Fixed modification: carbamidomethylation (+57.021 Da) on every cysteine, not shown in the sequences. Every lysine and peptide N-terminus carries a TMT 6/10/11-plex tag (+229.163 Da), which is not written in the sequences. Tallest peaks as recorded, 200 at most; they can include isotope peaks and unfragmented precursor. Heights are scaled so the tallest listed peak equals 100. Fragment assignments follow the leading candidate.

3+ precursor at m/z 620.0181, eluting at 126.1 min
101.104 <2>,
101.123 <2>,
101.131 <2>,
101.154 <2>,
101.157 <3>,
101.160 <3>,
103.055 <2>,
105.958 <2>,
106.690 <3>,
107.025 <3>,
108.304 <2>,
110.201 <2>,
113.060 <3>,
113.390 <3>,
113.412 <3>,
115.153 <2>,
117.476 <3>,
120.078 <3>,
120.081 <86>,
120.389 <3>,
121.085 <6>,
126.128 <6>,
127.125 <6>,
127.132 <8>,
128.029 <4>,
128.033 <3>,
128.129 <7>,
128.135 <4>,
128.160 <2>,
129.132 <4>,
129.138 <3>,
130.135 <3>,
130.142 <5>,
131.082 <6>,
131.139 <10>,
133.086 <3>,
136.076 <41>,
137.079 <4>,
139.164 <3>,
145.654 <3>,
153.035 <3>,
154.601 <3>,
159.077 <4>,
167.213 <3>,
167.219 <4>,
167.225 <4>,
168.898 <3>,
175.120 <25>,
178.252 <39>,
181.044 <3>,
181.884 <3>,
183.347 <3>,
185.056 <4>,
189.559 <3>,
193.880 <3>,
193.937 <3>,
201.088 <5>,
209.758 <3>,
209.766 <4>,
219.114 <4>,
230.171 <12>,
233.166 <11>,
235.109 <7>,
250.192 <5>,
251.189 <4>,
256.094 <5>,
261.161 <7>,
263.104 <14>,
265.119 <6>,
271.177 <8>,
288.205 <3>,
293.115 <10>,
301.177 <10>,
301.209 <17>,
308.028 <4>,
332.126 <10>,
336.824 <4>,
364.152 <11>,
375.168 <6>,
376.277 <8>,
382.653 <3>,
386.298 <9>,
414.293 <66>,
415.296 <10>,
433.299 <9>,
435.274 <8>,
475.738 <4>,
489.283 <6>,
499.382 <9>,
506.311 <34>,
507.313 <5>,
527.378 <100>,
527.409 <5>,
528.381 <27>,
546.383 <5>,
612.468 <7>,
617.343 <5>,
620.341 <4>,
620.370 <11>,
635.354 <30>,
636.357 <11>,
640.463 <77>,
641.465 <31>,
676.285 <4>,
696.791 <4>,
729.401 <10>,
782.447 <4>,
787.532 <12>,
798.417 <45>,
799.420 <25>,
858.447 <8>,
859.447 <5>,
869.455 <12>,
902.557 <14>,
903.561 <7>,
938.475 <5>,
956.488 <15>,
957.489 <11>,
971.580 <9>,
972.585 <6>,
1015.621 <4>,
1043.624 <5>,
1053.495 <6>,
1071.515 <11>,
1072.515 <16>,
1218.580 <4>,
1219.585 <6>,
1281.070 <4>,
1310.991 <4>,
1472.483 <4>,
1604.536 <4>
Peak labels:
imm F 120.081
imm F M+1 121.085
reporter 126.128
reporter 127.125
reporter 127.132
reporter 128.129
reporter 128.135
reporter 129.132
reporter 129.138
reporter 130.135
reporter 130.142
int SA-28 131.082
reporter 131.139
imm Y 136.076
imm Y M+1 137.079
int SA 159.077
y1 175.120
int EA 201.088
int AF 219.114
intact tag 230.171
int LF-28 233.166
int AY 235.109
int LF 261.161
int FD 263.104
int YE-28 265.119
y2-17 271.177
y2 288.205
int YE 293.115
b1 301.209
int AYE 364.152
a2 386.298
b2 414.293
b2 M+1 415.296
y3 435.274
y4-17 489.283
a3 499.382
y4 506.311
y4 M+1 507.313
b3 527.378
b3 M+1 528.381
a4 612.468
y5-18 617.343
y5 635.354
y5 M+1 636.357
b4 640.463
b4 M+1 641.465
b5 787.532
y6 798.417
y6 M+1 799.420
y7 869.455
b6 902.557
b6 M+1 903.561
y8-18 938.475
y8 956.488
y8 M+1 957.489
b7-18 971.580
b7-18 M+1 972.585
y9-18 1053.495
y9 1071.515
y10 1218.580
y10 M+1 1219.585
Peptide: AIILFDSAYEAFIR
Certainty: 0.99
Other possibilities: n/a
Modifications: only the fixed ones
Precursor mass error: +4.6 ppm
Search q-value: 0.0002
Protein match: LL-diaminopimelate aminotransferase (dapL, Q18T09)
Protein positions: 211-224
Protein's organism: Desulfitobacterium hafniense

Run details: The analysed material came from Desulfitobacterium hafniense DCB-2. Sample details: strain: DCB-2; material: cells; extract: OFF-Gel peptide fraction; fraction: 02. The protease here was trypsin. Fragmentation was carried out by HCD, with Orbitrap Fusion Lumos as the instrument.